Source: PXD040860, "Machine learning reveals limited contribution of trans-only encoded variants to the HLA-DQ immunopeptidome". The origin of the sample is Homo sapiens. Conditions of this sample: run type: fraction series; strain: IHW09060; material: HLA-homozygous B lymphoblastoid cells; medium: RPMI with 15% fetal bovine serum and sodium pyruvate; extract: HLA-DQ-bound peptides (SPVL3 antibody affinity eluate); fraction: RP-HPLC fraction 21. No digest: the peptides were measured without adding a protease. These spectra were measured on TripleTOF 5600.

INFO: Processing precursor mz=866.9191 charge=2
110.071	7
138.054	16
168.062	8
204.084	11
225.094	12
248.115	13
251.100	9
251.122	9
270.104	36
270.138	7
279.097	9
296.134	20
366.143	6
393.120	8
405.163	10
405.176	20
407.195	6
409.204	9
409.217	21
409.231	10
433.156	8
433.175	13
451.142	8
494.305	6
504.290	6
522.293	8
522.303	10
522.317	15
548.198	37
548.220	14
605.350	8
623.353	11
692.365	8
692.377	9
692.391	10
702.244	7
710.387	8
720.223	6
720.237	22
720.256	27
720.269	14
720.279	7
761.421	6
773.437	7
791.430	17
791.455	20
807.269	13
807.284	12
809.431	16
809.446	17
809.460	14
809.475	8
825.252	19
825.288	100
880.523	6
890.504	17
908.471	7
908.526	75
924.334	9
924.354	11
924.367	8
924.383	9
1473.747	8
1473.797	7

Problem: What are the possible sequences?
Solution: HSALITSVVPGDYDGDS (prob. 99%)

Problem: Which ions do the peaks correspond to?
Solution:
825.29 y8
908.53 b9
548.20 int PGDYD
270.10 int PGD
409.22 b4
296.13 b3
791.43 b8-H2O
890.50 b9-H2O
809.45 b8
433.18 int PGDY
225.09 b2
807.28 y8-H2O
924.35 y9
623.35 b6
522.30 b5
692.38 b7-H2O
279.10 int DY
251.10 int DY-CO
451.14 int GDYD
710.39 b7
393.12 y4
605.35 b6-H2O
110.07 H immonium
504.29 b5-H2O
494.31 a5
880.52 a9

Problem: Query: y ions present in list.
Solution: y4, y8 and y9.

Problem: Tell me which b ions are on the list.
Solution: b2, b3, b4, b5, b6, b7, b8 and b9.

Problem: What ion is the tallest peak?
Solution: The ion at m/z 825.288 is y8, corresponding to the last 8 residues (PGDYDGDS), charge 1+.